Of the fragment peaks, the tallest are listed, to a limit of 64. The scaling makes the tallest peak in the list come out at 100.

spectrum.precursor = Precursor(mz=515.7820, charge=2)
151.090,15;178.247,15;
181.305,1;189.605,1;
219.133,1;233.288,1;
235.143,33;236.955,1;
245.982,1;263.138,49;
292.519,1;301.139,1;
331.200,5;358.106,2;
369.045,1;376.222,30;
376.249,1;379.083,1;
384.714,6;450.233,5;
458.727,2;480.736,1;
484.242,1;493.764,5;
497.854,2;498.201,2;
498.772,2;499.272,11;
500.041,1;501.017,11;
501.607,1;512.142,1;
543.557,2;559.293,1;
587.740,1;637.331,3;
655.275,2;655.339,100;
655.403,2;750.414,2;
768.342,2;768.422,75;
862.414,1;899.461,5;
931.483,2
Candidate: VYLPTHTSL
Conf.: 99%
Modifications: none | Formula: C48H75N11O14 | Calculated mass: 1029.5495 Da | Mass error: -0.0 ppm | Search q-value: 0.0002 | Source protein: E3 ubiquitin-protein ligase MYLIP (MYLIP, Q8WY64) | Protein's organism: Homo sapiens | Precursor neutral mass: 1029.549 Da | Order not fixed by the main ion series: P4-T7
Peak annotations: 219.133 is y2+, 235.143 is a2+, 263.138 is b2+, 376.222 is b3+, 384.714 is y7++, 450.233 is b8++, 637.331 is y6-H2O+, 655.339 is y6+, 750.414 is y7-H2O+, 768.422 is y7+, 899.461 is b8+, 931.483 is y8+

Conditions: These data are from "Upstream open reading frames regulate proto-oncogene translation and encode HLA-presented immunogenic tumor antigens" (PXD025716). The origin of the sample is Homo sapiens. Sample conditions: material: CD34-enriched hematopoietic progenitor cells from mobilized blood; clinical group: benign (no hematological malignancy); extract: HLA class I peptides (W6/32 immunoaffinity); method: nano-LC-MS/MS, Orbitrap Fusion Lumos, CID, positive. Sample preparation did not include digestion with a protease. Fragmentation was done with CID.